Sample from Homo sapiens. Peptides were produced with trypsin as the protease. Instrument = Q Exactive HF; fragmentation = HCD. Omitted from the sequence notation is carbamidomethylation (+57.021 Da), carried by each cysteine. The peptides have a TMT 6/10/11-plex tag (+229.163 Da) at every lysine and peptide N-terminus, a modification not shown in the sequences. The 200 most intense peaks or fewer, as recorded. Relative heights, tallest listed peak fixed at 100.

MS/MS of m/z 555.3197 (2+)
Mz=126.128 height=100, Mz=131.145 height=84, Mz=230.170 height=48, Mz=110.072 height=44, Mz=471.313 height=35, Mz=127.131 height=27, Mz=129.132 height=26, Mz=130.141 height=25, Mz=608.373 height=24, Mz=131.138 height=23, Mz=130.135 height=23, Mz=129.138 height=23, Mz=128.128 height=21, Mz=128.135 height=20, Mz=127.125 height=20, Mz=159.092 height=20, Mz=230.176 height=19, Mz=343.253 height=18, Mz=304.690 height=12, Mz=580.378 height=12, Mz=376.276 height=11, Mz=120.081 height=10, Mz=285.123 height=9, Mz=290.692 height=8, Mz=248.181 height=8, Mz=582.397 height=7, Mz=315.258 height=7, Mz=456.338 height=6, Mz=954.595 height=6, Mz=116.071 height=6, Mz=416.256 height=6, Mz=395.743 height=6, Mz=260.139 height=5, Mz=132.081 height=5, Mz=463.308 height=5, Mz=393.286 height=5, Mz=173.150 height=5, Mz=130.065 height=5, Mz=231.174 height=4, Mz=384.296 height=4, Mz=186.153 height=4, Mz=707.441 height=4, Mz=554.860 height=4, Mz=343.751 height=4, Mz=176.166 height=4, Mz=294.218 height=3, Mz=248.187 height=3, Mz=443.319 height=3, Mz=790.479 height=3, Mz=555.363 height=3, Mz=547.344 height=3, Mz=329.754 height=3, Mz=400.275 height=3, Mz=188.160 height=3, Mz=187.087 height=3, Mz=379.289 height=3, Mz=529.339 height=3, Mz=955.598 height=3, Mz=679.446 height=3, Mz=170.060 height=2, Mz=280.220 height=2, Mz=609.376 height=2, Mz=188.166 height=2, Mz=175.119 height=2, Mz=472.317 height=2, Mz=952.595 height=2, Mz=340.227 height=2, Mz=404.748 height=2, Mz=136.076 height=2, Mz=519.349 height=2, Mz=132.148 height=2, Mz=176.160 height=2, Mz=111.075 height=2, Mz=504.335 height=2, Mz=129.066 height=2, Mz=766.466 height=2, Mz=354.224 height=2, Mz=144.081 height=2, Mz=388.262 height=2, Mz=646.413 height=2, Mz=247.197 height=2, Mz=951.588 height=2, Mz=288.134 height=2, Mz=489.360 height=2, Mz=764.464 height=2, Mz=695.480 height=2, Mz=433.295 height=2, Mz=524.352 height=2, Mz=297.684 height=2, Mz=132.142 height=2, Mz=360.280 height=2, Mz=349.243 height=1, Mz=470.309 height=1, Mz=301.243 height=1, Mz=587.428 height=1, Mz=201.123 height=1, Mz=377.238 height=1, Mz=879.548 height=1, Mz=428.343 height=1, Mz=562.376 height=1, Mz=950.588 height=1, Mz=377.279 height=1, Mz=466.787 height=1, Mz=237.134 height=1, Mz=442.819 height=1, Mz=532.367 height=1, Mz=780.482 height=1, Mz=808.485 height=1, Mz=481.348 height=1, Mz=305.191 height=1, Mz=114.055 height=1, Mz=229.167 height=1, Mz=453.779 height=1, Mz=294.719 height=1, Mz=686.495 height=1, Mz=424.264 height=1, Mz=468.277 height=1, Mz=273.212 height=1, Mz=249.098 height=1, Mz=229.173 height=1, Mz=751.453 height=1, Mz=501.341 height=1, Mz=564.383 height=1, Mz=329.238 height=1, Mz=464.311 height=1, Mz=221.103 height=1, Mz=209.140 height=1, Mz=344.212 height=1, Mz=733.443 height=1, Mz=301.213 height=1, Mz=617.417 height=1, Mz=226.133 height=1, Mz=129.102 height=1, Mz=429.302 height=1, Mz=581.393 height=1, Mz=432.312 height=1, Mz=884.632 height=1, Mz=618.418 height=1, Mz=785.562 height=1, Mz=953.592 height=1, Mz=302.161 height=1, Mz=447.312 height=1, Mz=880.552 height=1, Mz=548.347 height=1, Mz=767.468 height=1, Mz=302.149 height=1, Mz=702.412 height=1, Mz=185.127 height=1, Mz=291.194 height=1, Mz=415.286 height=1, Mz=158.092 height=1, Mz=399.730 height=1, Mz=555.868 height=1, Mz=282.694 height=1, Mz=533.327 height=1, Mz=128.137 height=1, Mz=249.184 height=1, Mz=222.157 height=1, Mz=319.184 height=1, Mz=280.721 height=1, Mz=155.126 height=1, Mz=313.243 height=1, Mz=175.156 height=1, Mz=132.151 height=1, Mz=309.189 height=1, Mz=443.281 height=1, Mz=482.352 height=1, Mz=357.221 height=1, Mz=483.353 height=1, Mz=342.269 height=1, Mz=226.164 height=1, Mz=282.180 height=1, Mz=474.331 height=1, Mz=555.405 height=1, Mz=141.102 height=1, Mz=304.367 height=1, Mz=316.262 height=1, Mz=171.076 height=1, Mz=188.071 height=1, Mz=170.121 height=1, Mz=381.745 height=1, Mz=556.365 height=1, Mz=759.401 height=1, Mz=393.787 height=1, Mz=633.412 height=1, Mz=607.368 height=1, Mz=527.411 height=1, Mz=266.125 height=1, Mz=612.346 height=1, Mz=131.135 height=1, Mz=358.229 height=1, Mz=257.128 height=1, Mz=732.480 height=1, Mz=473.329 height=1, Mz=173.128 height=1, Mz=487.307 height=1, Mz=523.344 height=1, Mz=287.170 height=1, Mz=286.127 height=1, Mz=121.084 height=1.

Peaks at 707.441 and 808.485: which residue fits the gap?
A residue mass of 101.048, that of threonine (T), matches the observed gap of 101.044.

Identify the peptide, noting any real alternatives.
IQHVTWP (90%)

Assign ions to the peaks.
mz,ion
110.072,imm(H)
111.075,imm(H) isotope
116.071,y1
126.128,tag reporter
127.125,tag reporter
127.131,tag reporter
128.128,tag reporter
128.135,tag reporter
128.137,tag reporter
129.132,tag reporter
129.138,tag reporter
130.135,tag reporter
130.141,tag reporter
131.135,tag reporter
131.138,tag reporter
131.145,tag reporter
132.142,tag reporter isotope
132.148,tag reporter isotope
159.092,imm(W)
230.170,whole tag
231.174,whole tag isotope
302.149,y2
315.258,a1
316.262,a1 isotope
343.253,b1
354.224,b4++
395.743,b5-H2O++
404.748,b5++
443.319,a2
471.313,b2
472.317,b2 isotope
580.378,a3
608.373,b3
609.376,b3 isotope
679.446,a4
707.441,b4
790.479,b5-H2O
808.485,b5